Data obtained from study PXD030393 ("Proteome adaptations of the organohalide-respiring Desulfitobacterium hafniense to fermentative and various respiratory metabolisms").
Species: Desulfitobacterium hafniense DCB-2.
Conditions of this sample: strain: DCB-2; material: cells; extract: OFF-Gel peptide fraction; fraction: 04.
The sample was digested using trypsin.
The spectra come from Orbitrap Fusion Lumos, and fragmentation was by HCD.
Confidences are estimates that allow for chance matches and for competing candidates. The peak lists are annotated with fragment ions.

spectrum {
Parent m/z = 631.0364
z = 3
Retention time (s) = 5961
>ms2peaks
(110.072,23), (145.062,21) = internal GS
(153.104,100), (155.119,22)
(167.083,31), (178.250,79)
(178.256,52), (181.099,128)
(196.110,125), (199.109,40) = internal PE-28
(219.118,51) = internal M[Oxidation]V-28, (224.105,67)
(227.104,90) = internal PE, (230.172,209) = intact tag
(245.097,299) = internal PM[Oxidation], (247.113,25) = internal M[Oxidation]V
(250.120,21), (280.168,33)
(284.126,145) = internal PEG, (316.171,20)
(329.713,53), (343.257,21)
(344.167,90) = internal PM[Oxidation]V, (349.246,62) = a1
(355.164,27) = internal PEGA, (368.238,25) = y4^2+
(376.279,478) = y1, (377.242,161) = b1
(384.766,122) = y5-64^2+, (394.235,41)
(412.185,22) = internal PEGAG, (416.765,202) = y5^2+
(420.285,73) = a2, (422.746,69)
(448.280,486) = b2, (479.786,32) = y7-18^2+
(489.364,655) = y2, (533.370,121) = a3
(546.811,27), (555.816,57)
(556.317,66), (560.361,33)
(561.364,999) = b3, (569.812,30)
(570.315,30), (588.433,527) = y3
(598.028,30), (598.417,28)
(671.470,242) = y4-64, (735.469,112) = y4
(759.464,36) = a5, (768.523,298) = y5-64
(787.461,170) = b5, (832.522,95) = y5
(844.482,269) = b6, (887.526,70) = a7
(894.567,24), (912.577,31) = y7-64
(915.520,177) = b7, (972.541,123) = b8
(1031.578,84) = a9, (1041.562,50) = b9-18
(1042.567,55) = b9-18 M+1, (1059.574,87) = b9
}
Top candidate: [TMT6plex]-FALPEGAGSPM[Oxidation]VLK[TMT6plex] [secure]
PTMs: a TMT 6/10/11-plex tag on the N-terminus, oxidation on M11 and a TMT 6/10/11-plex tag on K14
Monoisotopic mass: 1890.0691 Da
Mass error: +9.7 ppm
Explained intensity: 85%
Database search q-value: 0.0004
Species: Desulfitobacterium hafniense
Precursor neutral mass: 1890.087 Da
Order not fixed by the main ion series: P4-E5